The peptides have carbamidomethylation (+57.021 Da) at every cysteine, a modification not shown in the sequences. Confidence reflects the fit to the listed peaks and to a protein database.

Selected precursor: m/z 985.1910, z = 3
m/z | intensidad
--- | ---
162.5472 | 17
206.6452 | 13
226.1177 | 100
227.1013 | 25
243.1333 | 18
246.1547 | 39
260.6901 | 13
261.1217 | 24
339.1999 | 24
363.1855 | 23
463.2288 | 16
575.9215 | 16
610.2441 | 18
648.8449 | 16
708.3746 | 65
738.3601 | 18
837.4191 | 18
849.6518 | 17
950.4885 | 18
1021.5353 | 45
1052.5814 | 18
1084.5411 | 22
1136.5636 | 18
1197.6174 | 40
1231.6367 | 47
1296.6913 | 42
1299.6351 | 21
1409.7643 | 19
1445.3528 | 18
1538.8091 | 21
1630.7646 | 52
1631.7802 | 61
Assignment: LDLALGYSHNIVLEIAPEVSLETISEK
How sure: probable, 90%
Formula: C133H217N31O44 | Matched intensity: 32% | Bonds covered: 7 of 26 | Precursor neutral mass: 2952.551 Da | Residues whose order the peaks leave open: L1-N10, I15-A16, P17-I24, S25-K27
Peak identities: 363.19 -> y3, 1231.64 -> y11, 708.37 -> y13++, 1084.54 -> b10, 1197.62 -> b11, 1296.69 -> b12, 648.84 -> b12++, 1409.76 -> b13, 1538.81 -> b14

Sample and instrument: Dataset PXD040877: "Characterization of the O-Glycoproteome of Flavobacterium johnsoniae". Organism: Flavobacterium johnsoniae UW101. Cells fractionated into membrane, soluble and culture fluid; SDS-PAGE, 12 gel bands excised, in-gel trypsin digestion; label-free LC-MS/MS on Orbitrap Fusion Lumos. Conditions of this sample: strain: UW101; material: soluble fraction; extract: SDS-PAGE gel bands, trypsin digest. Protease for the digest: trypsin. Instrument | Orbitrap Fusion Lumos.